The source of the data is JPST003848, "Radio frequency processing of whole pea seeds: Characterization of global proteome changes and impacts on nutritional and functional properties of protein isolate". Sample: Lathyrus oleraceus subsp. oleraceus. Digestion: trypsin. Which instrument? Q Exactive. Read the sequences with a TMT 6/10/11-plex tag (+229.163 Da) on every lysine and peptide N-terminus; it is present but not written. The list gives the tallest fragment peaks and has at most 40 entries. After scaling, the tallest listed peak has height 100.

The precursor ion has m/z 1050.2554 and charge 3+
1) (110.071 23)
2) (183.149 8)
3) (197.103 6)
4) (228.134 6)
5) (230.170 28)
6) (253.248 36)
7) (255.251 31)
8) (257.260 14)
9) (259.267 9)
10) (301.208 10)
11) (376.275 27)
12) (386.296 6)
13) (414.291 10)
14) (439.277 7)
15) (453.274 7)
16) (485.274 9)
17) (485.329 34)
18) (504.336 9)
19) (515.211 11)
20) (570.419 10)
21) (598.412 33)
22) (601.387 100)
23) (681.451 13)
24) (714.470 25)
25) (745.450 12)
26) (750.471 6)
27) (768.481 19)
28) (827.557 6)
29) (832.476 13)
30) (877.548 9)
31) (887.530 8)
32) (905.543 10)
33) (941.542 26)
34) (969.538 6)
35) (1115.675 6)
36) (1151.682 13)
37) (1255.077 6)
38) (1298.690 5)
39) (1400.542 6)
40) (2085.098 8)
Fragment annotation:
376.275  y1 +K
504.336  y2 +Q
601.387  y3 +P
714.470  y4 +L
827.557  y5 +I
301.208  b1 +A
414.291  b2 +I
485.329  b3 +A
598.412  b4 +I
745.450  b5 +M[Oxidation]
832.476  b6 +S
969.538  b7 +H
485.274  b7++
681.451  b5-CH4SO
768.481  b6-CH4SO
905.543  b7-CH4SO
1115.675  b9-CH4SO
386.296  a2
570.419  a4
941.542  a7
228.134  internal-VQ
515.211  internal-PSTND
110.071  imm(H)
230.170  cleaved tag
Assignment: AIAIM[Oxidation]SHPIPSTNDSQSVQVILPQK
Reliability: very high, 99%
Modifications: oxidation on M5 | Calculated mass: 3147.7368 Da | Error: +2.4 ppm | Bonds covered: 12 of 24 | Source protein: Guanosine nucleotide diphosphate dissociation inhibitor (KIW84_071644, A0A9D4VKR1) | Location: 301-325 | Species: Pisum sativum | Order not shown by the fragments: P8-V20